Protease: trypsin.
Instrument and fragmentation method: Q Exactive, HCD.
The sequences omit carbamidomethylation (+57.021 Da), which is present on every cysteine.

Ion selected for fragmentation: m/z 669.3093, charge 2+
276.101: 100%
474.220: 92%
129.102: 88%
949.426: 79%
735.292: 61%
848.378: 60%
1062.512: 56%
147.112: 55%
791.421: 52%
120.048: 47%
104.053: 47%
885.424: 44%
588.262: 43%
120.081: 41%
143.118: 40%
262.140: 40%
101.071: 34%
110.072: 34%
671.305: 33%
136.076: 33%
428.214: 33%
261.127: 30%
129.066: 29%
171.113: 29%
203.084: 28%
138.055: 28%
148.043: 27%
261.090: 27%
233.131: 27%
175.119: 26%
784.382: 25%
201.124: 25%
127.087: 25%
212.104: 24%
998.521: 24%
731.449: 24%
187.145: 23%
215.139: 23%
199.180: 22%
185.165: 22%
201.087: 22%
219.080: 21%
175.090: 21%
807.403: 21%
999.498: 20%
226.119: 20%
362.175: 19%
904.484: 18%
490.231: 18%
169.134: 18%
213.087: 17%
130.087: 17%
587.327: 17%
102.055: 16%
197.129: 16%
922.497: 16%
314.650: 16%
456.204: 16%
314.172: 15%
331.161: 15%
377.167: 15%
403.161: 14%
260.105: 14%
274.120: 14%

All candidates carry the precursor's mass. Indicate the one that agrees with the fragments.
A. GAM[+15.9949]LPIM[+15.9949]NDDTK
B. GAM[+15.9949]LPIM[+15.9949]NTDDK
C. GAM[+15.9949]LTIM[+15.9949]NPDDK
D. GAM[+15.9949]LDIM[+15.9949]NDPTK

Option: C; peptide: GAM[+15.9949]LTIM[+15.9949]NPDDK. Matched b and y ion counts: 5 for A, 7 for B, 12 for C and 5 for D.

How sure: secure
Peak labels:
101.071 → a2
104.053 → imm. M
129.066 → b2
129.102 → y1-H2O
130.087 → y1-NH3
147.112 → y1
212.104 → b3-CH4SO
262.140 → y2
276.101 → b3
362.175 → int(M[+15.9949]LT)
377.167 → y3
456.204 → y4-H2O
474.220 → y4
490.231 → b5
588.262 → y5
735.292 → y6
784.382 → y7-CH4SO
848.378 → y7
885.424 → y8-CH4SO
949.426 → y8
1062.512 → y9